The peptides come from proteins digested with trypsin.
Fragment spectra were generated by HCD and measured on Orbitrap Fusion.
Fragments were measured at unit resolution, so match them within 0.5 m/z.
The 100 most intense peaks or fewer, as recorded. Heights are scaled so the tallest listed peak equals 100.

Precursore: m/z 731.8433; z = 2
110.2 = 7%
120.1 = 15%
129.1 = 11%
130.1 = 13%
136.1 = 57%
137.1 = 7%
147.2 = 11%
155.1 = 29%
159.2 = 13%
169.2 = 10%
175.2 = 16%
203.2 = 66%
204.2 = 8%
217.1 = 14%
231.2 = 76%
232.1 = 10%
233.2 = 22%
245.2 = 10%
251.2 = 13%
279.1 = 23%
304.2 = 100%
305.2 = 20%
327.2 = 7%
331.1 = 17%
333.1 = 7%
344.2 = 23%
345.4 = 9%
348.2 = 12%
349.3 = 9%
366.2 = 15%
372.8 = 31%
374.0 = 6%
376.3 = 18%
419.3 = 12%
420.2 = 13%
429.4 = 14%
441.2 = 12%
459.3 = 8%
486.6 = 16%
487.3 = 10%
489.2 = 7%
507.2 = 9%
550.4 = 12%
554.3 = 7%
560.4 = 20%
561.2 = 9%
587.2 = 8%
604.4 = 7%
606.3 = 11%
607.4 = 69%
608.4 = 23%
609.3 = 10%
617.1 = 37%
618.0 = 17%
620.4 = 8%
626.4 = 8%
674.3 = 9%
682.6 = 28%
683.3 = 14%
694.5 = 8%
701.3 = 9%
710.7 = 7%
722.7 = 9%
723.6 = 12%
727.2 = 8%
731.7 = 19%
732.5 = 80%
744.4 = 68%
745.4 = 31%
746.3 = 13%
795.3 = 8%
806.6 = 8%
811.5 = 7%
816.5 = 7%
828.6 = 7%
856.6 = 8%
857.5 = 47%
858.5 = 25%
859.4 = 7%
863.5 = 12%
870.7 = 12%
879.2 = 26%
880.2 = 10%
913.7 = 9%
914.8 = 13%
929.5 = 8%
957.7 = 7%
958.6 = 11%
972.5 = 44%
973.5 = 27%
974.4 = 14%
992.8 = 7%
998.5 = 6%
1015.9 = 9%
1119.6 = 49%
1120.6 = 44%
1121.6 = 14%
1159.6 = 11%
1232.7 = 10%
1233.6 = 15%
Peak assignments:
175.2	y1 +R
304.2	y2 +E
419.3	y3 +D
550.4	y4 +M
607.4	y5 +G
744.4	y6 +H
372.8	y6^2
857.5	y7 +L
972.5	y8 +D
1119.6	y9 +F
560.4	y9^2
1232.7	y10 +L
617.1	y10^2
682.6	y11^2 +M
231.2	b2 +VM
344.2	b3 +L
606.3	b5 +FD
856.6	b7 +LH
913.7	b8 +G
1159.6	b10 +MD
327.2	b3-NH3
701.3	b6-H2O
203.2	a2
828.6	a7
110.2	immonium H
120.1	immonium F
608.4	y5+i
745.4	y6+i
858.5	y7+i
973.5	y8+i
Sequence: VMLFDLHGMDER
Confidence: 0.99
Error: -1.6 ppm
Bonds covered: 11 of 11
Specificity: one end was not made by the enzyme
Order not shown by the fragments: none